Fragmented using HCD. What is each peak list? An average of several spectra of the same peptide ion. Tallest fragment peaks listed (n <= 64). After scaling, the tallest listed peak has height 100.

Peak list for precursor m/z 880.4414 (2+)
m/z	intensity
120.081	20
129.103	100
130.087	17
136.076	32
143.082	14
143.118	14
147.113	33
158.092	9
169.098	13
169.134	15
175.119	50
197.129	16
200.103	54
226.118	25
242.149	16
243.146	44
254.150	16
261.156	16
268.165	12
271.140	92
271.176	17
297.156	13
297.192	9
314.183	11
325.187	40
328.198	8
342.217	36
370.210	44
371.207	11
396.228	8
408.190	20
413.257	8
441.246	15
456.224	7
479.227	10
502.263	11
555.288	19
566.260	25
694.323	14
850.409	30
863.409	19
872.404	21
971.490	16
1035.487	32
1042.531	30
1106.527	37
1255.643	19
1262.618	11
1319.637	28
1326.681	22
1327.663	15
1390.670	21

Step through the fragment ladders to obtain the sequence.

The precursor ion (m/z 880.4414, charge 2+) has a neutral mass of 1758.868 Da.

For the y series, read from the C-terminus and start from water plus a proton (19.018):
y1 147.113: +128.095 = K
y2 261.156: +114.043 = N
y3 408.190: +147.034 = M(+15.99)
y4 479.227: +71.037 = A
y5 566.260: +87.033 = S
y6 694.323: +128.063 = Q
y? 850.409: +156.086 = a gap that fits R, or G + V (order open)
y? 1035.487: +185.078 = a gap that fits A + N, or G + Q (order open)
y? 1106.527: +71.040 = A
y? 1262.618: +156.091 = a gap that fits R, or G + V (order open)
y? 1319.637: +57.019 = G
y? 1390.670: +71.033 = A
What remains between the final y ion and the whole peptide (MH+)? 369.21 = a stretch of undetermined residues

We read the b series from the N-terminus, starting from a proton (1.007):
b2 143.082: +142.075 = perhaps A + A
b3 200.103: +57.021 = G
b4 271.140: +71.037 = A
b5 370.210: +99.070 = V
b6 441.246: +71.036 = A
b? 555.288: +114.042 = perhaps N, or G + G

b 555.288 plus y 1262.618 differs from the neutral mass plus two protons by 57.02 = G
b 555.288 plus y 1106.527 differs from the neutral mass plus two protons by 99.07 = V

These steps get as far as [142.075 Da]GAVAGGVA[185.078 Da][156.086 Da]QSAM[+15.9949]NK, leaving the gaps open.

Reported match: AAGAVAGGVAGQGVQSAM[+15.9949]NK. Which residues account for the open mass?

The gap of 142.075 is AA, calculated 142.074.
The gap of 185.078 is GQ, calculated 185.080.
The gap of 156.086 is GV, calculated 156.090.
The whole peptide comes to 1758.868 Da, against 1758.868 measured.

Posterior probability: 99%
What each peak is:
y1-H2O	129.10
y1-NH3	130.09
b2	143.08
y1	147.11
b3	200.10
int. AVA	242.15
y2-H2O	243.15
y2	261.16
b4	271.14
a5	342.22
b5	370.21
b5 iso1	371.21
y3	408.19
a6	413.26
b6	441.25
y4	479.23
y5-CH4SO	502.26
b8	555.29
y5	566.26
y6	694.32
y8	850.41
y10-CH4SO	971.49
y10	1035.49
y11-CH4SO	1042.53
y11	1106.53
y14-CH4SO	1255.64
y13	1262.62
y14	1319.64
y15-CH4SO	1326.68
y15-CH4SO iso1	1327.66
y15	1390.67